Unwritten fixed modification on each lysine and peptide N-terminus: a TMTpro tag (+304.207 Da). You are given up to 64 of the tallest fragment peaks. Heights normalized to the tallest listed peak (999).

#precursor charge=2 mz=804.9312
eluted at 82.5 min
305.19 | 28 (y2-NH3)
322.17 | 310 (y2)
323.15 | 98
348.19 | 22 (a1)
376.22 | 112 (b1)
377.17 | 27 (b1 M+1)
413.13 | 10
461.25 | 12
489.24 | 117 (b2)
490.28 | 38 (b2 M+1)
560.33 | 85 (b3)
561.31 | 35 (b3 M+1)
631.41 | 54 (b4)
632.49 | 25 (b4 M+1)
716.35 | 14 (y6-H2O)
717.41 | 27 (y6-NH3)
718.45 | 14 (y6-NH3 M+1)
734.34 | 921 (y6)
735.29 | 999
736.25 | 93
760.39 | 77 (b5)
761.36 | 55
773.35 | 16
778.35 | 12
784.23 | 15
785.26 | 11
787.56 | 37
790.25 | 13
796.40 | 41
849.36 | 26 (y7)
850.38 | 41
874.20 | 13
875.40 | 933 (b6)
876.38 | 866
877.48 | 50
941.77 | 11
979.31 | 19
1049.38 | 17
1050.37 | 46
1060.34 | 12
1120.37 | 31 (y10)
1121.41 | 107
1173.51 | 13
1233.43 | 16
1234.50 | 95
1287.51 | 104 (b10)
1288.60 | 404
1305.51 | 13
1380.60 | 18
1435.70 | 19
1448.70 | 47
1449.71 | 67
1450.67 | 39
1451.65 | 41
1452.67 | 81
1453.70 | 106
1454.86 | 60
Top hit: AIAAEDPSLDFR
Posterior probability: 0.99
Mods: only the fixed ones
Formula: C65[13C]7H114N16[15N]2O23
Calculated mass: 1607.8480 Da
Mass error: -0.1 ppm
Intensity explained: 45%
Protein: KAT8 regulatory NSL complex subunit 1 (KANSL1, Q7Z3B3)
Residues the ladder does not order: P7-D10, F11-R12

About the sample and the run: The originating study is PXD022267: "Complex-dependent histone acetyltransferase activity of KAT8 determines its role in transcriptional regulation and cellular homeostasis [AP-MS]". organism=Homo sapiens. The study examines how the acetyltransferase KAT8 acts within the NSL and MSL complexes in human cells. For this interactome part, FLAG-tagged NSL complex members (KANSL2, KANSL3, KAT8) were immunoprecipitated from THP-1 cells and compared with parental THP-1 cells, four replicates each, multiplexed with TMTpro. Experimental condition: strain: THP-1; material: cells, anti-FLAG immunoprecipitate; treatment: anti-FLAG pull-down; mixed bait: parental, FLAG-KANSL2, FLAG-KANSL3, FLAG-KAT8. The enzyme used for digestion was trypsin. Peptides were fragmented with CID and the spectra were recorded on Orbitrap Fusion Lumos. Fragment m/z values are accurate only to about 0.5.